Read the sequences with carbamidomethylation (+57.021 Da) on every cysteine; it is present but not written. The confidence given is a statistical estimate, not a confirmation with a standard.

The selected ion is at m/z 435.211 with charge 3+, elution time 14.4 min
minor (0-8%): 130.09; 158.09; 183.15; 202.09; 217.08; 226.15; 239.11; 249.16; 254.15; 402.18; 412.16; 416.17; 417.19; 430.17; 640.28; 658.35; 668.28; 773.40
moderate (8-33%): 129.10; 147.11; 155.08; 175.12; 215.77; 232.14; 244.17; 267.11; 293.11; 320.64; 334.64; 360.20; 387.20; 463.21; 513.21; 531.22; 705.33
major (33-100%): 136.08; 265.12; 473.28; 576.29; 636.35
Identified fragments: 136.08 -> imm. Y, 473.28 -> y4, 265.12 -> int YT, 636.35 -> y5, 360.20 -> y3, 293.11 -> int EY, 334.64 -> b5 2+, 175.12 -> y1, 513.21 -> b4-H2O, 267.11 -> b2, 531.22 -> b4, 387.20 -> y6 2+, 232.14 -> y2, 239.11 -> a2, 668.28 -> b5, 430.17 -> b3, 158.09 -> y1-NH3, 402.18 -> a3, 412.16 -> b3-H2O, 416.17 -> b6 2+, 773.40 -> y6, 640.28 -> a5
Ranking: {"HEYTHYLQGR": "firm"}
Modified residues: none; Molecular formula: C58H82N18O17; Calculated monoisotopic mass: 1302.6105 Da; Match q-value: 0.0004; Neutral mass: 1302.611 Da; Order not shown by the fragments: H1-E2

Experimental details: Protein cleavage by trypsin. Mass spectrometer: Q Exactive HF. Fragmentation method: HCD.